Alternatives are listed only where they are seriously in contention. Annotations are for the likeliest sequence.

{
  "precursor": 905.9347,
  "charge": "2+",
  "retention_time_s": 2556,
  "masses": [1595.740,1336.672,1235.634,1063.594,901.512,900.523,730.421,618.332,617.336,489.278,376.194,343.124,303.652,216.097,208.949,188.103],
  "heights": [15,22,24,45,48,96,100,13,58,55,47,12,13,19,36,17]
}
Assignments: a2 = 188.10; b2 = 216.10; y3 = 376.19; y4 = 489.28; y5 = 617.34; y10++ = 618.33; y6 = 730.42; y8 = 900.52; y9 = 1063.59; y10 = 1235.63; y11 = 1336.67; y14 = 1595.74
Peptide call: NTDGSTD[Carbamidomethyl]YGILQINSR - 0.90
Molecular formula: C74H119N23O30
Precursor error: +3.1 ppm
Matched intensity: 83%
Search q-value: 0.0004
Measured neutral mass: 1809.855 Da

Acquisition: Biological source: Amycolatopsis mediterranei S699. The sample: material: cells. Peptides were generated by digestion with trypsin. For these measurements the instrument was Q Exactive.